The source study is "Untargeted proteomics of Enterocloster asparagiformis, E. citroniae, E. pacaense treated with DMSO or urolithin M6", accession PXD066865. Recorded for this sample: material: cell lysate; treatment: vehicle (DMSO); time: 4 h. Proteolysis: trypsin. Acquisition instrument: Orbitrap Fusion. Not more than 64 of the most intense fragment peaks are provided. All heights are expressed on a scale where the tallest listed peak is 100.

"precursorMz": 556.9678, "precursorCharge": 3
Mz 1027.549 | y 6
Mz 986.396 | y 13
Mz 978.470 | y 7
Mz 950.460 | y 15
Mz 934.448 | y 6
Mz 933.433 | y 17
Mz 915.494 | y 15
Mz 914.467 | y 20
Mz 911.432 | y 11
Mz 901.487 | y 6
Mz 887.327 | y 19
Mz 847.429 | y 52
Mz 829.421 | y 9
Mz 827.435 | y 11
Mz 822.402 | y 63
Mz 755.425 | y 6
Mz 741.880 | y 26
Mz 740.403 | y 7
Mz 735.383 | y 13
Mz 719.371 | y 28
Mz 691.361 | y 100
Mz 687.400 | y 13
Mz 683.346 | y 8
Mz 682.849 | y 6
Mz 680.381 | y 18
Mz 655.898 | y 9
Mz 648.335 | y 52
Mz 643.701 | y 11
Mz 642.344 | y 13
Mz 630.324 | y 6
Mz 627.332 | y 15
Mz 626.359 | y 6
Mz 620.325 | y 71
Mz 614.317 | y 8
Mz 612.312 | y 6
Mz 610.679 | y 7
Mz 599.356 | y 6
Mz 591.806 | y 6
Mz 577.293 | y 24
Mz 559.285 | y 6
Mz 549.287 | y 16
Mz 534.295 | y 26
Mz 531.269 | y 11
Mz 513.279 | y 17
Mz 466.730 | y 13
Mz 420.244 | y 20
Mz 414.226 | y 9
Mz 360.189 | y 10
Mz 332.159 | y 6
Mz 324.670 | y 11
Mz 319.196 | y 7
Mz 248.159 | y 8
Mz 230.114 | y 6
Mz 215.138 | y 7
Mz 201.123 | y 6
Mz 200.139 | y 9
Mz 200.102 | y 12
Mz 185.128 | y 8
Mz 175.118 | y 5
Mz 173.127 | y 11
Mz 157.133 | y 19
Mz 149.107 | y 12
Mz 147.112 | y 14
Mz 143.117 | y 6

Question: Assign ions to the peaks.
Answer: y1 at 147.112 | b2 at 200.139 | y7++ at 414.226 | y4 at 513.279 | y11++ at 614.317 | b12-H2O++ at 620.325 | y5 at 626.359 | b6 at 642.344 | y13++ at 735.383 | y6 at 740.403 | b7 at 755.425 | y7 at 827.435 | y8 at 914.467 | y9 at 1027.549

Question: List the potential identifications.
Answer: AKEIAEISSNITQHK [firm]